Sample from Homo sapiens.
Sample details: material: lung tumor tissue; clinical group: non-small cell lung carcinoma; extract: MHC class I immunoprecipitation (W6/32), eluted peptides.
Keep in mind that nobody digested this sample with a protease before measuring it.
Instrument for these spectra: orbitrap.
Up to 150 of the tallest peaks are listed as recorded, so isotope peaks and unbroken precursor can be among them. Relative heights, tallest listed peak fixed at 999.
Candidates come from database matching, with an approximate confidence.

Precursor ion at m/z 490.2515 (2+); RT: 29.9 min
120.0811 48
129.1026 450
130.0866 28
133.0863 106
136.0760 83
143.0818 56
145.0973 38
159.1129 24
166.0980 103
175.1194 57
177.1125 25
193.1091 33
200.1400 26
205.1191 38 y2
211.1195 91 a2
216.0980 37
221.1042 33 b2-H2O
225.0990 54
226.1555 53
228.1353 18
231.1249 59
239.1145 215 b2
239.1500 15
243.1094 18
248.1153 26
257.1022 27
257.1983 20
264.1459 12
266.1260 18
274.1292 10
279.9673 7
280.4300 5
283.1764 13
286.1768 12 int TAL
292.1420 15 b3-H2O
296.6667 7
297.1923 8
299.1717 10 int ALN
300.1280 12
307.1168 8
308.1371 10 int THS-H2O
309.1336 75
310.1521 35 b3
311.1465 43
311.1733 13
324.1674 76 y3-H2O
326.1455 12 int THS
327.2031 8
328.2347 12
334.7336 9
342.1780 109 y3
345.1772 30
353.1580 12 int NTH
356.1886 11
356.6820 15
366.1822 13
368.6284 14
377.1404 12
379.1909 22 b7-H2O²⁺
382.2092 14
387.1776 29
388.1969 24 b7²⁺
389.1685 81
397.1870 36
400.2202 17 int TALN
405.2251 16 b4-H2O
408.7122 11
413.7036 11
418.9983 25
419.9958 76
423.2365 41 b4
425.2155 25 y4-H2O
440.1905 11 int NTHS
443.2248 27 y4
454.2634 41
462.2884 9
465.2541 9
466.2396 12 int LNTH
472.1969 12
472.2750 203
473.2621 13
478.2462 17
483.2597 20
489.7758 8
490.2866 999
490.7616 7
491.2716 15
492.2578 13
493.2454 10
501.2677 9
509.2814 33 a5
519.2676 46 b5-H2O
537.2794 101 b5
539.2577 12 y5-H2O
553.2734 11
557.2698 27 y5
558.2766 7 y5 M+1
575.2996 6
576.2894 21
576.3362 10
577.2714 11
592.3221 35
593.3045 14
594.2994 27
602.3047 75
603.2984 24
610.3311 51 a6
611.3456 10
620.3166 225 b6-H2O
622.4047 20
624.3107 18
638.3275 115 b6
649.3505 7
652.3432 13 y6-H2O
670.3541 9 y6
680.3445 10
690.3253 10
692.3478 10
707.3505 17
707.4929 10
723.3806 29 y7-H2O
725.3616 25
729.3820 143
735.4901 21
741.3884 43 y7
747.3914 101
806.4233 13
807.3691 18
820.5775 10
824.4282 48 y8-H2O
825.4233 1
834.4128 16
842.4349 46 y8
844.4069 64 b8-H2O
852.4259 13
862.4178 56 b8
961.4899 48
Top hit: HTALNTHSV, very strong, 99%
Mods: none | Elemental formula: C41H66N14O14 | Monoisotopic mass: 978.4883 Da | Mass error: +0.2 ppm | Matched intensity: 30% | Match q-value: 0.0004 | Protein: Protein RRP5 homolog (PDCD11, Q14690) | Observed mass: 978.488 Da | Order not shown by the fragments: none